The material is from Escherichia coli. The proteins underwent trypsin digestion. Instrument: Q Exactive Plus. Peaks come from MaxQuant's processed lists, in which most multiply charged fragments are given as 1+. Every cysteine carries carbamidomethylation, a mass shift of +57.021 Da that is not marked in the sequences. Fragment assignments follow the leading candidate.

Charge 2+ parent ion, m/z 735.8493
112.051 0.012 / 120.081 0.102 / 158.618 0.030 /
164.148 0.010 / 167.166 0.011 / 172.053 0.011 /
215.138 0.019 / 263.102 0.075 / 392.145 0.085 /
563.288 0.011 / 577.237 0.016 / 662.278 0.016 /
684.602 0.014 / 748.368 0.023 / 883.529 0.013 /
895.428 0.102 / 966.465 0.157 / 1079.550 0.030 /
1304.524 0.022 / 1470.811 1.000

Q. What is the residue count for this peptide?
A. Peptide length = 13 residues.

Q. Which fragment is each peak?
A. 563.288 y5 | 748.368 y7 | 895.428 y8 | 966.465 y9 | 1079.550 y10 | 263.102 b2 | 392.145 b3 | 120.081 imm(F)

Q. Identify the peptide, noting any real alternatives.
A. FDEIAFNAGMLDK
ID confidence: 0.99

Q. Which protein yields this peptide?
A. Multifunctional Ser/Thr-tRNA deacylase ProXp-y (proXp-y, P64484), residues 131 to 143.

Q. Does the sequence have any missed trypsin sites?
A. No missed cleavages.

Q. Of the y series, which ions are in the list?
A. y5, y7, y8, y9 and y10.

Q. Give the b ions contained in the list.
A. b2 and b3.